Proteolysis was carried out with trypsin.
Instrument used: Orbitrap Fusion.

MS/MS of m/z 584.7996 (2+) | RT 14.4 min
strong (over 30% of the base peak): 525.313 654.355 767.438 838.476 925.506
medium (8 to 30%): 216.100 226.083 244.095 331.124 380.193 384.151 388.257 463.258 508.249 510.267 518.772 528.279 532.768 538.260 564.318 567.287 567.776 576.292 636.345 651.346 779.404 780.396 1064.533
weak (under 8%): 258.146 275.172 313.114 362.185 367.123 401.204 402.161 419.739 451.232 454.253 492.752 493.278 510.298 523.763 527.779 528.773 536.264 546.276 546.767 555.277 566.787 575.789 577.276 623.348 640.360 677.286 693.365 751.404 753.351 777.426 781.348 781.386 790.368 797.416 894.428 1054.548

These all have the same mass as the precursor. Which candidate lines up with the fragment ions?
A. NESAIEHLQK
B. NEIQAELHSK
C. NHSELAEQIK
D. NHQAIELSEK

A, sequence NESAIEHLQK.

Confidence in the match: very high
Peak labels: 275.172 -> y2; 388.257 -> y3; 525.313 -> y4; 654.355 -> y5; 767.438 -> y6; 838.476 -> y7; 419.739 -> y7 2+; 925.506 -> y8; 463.258 -> y8 2+; 1054.548 -> y9; 527.779 -> y9 2+; 244.095 -> b2; 331.124 -> b3; 402.161 -> b4; 781.348 -> b7; 894.428 -> b8; 258.146 -> y2-NH3; 636.345 -> y5-H2O; 454.253 -> y8-H2O 2+; 518.772 -> y9-H2O 2+; 226.083 -> b2-H2O; 313.114 -> b3-H2O; 384.151 -> b4-H2O; 216.100 -> a2; 753.351 -> a7; 575.789 -> p-H2O 2+; 576.292 -> p-NH3 2+; 380.193 -> int(IEH); 401.204 -> int(ESAI); 451.232 -> int(AIEH); 493.278 -> int(IEHL); 508.249 -> int(EHLQ)